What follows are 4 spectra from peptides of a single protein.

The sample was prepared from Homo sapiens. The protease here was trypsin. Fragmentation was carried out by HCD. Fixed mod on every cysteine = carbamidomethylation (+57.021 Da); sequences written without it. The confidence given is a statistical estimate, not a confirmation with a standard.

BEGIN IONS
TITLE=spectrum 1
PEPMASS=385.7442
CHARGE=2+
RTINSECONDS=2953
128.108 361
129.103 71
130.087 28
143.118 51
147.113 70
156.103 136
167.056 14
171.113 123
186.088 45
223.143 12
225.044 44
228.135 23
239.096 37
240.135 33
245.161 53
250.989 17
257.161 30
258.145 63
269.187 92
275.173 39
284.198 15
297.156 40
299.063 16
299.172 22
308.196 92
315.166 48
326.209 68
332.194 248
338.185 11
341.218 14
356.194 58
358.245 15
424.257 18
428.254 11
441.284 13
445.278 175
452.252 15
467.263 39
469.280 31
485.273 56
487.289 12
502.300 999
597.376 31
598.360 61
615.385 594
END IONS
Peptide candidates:
1. [Acetyl]-LLGLGQK (confidence 99%)
Interpreted peaks:
| m/z | ion |
|---|---|
| 502.30 | y5 |
| 615.39 | y6 |
| 128.11 | a1 |
| 332.19 | y3 |
| 445.28 | y4 |
| 156.10 | b1 |
| 171.11 | int. LG |
| 308.20 | y6++ |
| 269.19 | b2 |
| 129.10 | y1-H2O |
| 147.11 | y1 |
| 326.21 | b3 |
| 258.15 | y2-NH3 |
| 598.36 | y6-NH3 |
| 356.19 | int. GLGQ |
| 485.27 | y5-NH3 |
| 143.12 | int. LG-CO |
| 315.17 | y3-NH3 |
| 186.09 | int. GQ |
| 275.17 | y2 |
| 257.16 | y2-H2O |
| 130.09 | y1-NH3 |
| 228.14 | int. GLG |
| 299.17 | int. LGQ |
| 284.20 | int. LGL |
| 341.22 | int. LGLG |
| 223.14 | y4++ |
| 428.25 | y4-NH3 |

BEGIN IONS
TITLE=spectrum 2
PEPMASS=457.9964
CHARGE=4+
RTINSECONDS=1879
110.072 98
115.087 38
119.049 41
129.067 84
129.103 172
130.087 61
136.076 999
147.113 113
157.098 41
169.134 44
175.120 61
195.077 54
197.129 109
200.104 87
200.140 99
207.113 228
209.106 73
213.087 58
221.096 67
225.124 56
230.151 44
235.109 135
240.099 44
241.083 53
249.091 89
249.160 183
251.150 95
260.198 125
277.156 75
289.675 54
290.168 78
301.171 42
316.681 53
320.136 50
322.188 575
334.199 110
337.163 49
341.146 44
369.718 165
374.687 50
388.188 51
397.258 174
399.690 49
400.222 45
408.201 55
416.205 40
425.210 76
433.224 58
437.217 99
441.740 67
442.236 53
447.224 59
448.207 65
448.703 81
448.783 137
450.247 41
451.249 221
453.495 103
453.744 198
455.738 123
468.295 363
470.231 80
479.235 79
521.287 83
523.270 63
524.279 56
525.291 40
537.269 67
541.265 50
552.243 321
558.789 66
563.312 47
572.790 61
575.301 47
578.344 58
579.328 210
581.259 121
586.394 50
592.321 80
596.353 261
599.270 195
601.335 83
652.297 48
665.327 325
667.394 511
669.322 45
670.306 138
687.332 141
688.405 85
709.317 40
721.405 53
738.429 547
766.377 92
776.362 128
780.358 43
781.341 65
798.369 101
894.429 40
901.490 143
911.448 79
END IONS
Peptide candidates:
1. QETKEAQLYAAQAHLK (confidence 99%)
Interpreted peaks:
| m/z | ion |
|---|---|
| 136.08 | imm. Y |
| 322.19 | int. AHL |
| 738.43 | y7 |
| 667.39 | y6 |
| 468.30 | y4 |
| 596.35 | y5 |
| 207.11 | int. YA-CO |
| 451.25 | y8++ |
| 579.33 | y5-NH3 |
| 453.74 | p-NH3++++ |
| 599.27 | b5-NH3 |
| 249.16 | int. LY-CO |
| 397.26 | y3 |
| 129.10 | y1-H2O |
| 369.72 | y7++ |
| 901.49 | y8 |
| 687.33 | b6 |
| 670.31 | b6-NH3 |
| 235.11 | int. YA |
| 260.20 | y2 |
| 455.74 | b8-H2O++ |
| 147.11 | y1 |
| 334.20 | y6++ |
| 453.50 | p-H2O++++ |
| 798.37 | b7-NH3 |
| 110.07 | imm. H |
| 251.15 | int. HL |
| 200.10 | int. AQ |
| 470.23 | b4-NH3 |
| 911.45 | b8-NH3 |
| 290.17 | y5-NH3++ |
| 277.16 | int. LY |
| 209.11 | int. AH |
| 537.27 | b9-H2O++ |
| 572.79 | b10-H2O++ |
| 130.09 | y1-NH3 |
| 408.20 | b7++ |
| 241.08 | b2-NH3 |
| 721.41 | y7-NH3 |
| 399.69 | b7-NH3++ |
| 337.16 | int. QAH |
| 563.31 | y10-NH3++ |
| 669.32 | b6-H2O |
| 240.10 | b2-H2O |
| 341.15 | b3-H2O |
| 230.15 | int. TK |
| 301.17 | y8+++ |
| 450.25 | int. QAHL |

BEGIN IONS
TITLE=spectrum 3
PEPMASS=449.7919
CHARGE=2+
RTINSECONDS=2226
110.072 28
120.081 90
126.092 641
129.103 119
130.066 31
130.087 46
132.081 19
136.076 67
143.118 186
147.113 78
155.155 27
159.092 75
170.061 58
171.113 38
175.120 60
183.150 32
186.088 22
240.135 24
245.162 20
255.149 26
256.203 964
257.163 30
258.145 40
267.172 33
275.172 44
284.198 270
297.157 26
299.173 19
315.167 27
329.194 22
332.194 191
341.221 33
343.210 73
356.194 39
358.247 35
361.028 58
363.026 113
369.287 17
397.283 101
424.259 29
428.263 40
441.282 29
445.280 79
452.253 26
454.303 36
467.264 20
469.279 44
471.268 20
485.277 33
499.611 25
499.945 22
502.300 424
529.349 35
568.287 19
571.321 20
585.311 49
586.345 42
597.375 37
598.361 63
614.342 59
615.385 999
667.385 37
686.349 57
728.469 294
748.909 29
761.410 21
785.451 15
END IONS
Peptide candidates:
1. [Acetyl]-KLLGLGQK (confidence 98%)
Interpreted peaks:
| m/z | ion |
|---|---|
| 615.39 | y6 |
| 256.20 | a2 |
| 502.30 | y5 |
| 728.47 | y7 |
| 284.20 | b2 |
| 332.19 | y3 |
| 143.12 | a1 |
| 129.10 | y1-H2O |
| 397.28 | b3 |
| 445.28 | y4 |
| 147.11 | y1 |
| 598.36 | y6-NH3 |
| 130.09 | y1-NH3 |
| 275.17 | y2 |
| 258.15 | y2-NH3 |
| 356.19 | int. GLGQ |
| 171.11 | b1 |
| 454.30 | b4 |
| 341.22 | int. LGLG |
| 267.17 | b2-NH3 |
| 485.28 | y5-NH3 |
| 257.16 | y2-H2O |
| 441.28 | p-NH3++ |
| 315.17 | y3-NH3 |
| 186.09 | int. GQ |
| 299.17 | int. LGQ |
| 369.29 | a3 |

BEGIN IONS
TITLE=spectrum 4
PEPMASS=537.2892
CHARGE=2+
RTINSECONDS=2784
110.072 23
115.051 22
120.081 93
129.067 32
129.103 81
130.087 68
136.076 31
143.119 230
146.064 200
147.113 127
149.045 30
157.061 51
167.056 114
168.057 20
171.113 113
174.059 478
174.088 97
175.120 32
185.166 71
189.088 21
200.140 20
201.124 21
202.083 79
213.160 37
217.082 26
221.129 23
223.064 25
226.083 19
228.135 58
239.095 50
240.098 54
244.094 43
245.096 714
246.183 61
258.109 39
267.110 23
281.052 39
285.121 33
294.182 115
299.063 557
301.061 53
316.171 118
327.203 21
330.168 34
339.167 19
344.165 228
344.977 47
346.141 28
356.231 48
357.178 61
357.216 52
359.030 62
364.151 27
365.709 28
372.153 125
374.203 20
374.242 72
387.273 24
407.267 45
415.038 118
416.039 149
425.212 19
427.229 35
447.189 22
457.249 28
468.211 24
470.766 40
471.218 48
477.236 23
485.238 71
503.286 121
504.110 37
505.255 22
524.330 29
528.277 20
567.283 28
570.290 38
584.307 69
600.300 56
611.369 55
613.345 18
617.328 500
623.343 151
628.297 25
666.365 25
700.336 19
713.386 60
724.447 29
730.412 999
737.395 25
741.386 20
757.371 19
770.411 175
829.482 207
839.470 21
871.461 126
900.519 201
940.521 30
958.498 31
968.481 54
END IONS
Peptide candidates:
1. [Acetyl]-MAVLNEQVK (confidence 99%)
Interpreted peaks:
| m/z | ion |
|---|---|
| 730.41 | y6 |
| 245.10 | b2 |
| 617.33 | y5 |
| 174.06 | b1 |
| 143.12 | int. AV-CO |
| 344.17 | b3 |
| 829.48 | y7 |
| 900.52 | y8 |
| 146.06 | a1 |
| 147.11 | y1 |
| 372.15 | int. NEQ |
| 503.29 | y4 |
| 316.17 | a3 |
| 171.11 | int. AV |
| 129.10 | y1-H2O |
| 374.24 | y3 |
| 485.24 | int. LNEQ |
| 185.17 | int. VL-CO |
| 130.09 | y1-NH3 |
| 246.18 | y2 |
| 357.18 | int. LNE |
| 713.39 | y6-NH3 |
| 228.14 | int. LN |
| 600.30 | y5-NH3 |
| 240.10 | int. EQ-H2O |
| 357.22 | y3-NH3 |
| 356.23 | y3-H2O |
| 244.09 | int. NE |
| 258.11 | int. EQ |
| 213.16 | int. VL |
| 365.71 | y6++ |
| 457.25 | b4 |
| 327.20 | int. VLN |
| 200.14 | int. LN-CO |
| 226.08 | int. NE-H2O |
| 339.17 | int. LNE-H2O |
| 700.34 | b6 |

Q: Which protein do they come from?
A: Nuclear autoantigenic sperm protein (NASP, P49321).

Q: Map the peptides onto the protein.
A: KLLGLGQK (45-52), LLGLGQK (46-52), QETKEAQLYAAQAHLK (532-547), MAVLNEQVK (618-626).

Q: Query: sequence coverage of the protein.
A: They account for 33 of the protein's 788 residues (4%).